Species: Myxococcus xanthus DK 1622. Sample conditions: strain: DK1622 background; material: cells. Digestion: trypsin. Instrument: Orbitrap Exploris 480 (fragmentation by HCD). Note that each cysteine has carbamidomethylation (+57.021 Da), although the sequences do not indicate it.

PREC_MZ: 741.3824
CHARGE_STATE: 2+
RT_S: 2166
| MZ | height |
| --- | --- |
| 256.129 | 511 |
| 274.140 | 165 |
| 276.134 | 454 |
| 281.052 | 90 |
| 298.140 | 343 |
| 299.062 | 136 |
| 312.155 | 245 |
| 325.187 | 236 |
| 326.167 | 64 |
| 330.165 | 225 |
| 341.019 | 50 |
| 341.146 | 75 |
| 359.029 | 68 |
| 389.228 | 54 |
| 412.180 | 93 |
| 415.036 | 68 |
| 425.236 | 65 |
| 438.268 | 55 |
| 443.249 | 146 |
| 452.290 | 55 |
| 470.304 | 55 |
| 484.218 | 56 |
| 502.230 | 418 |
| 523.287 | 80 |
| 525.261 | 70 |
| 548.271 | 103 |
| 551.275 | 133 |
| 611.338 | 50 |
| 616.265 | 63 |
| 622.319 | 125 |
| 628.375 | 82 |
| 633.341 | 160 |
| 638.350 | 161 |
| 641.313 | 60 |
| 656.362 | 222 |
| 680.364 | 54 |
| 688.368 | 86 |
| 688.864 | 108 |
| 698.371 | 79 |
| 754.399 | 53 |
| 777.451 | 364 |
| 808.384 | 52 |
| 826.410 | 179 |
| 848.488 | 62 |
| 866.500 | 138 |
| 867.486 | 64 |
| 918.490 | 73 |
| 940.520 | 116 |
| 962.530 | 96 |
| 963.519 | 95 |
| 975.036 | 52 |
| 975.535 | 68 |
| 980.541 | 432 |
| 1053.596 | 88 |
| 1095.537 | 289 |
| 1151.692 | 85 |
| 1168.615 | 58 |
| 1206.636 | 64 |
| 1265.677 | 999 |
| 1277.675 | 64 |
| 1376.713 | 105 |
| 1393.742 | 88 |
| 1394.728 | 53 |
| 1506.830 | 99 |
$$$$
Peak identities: [(276.134, "y2"), (298.140, "internal PEA"), (325.187, "internal PIN"), (341.146, "internal NPE"), (412.180, "internal NPEA"), (452.290, "b5-H2O"), (484.218, "y4-H2O"), (502.230, "y4"), (622.319, "internal PINPEA"), (638.350, "b7-H2O"), (656.362, "b7"), (826.410, "y7"), (848.488, "b9-H2O"), (866.500, "b9"), (962.530, "b10-H2O"), (963.519, "b10-NH3"), (980.541, "b10"), (1206.636, "b12"), (1277.675, "b13")]
Best hit: LLGSVGEPINPEAW
Reliability: probable, 90%
PTMs: none
Precursor error: -4.0 ppm
Matched intensity: 37%
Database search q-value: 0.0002
Protein match: Acetyl-coenzyme A synthetase (acsA, Q1D984)
Species: Myxococcus xanthus
Precursor neutral mass: 1480.750 Da
Peptide ends: one end was not made by the enzyme
Residues whose order the peaks leave open: L1-E7, P8-I9, P11-E12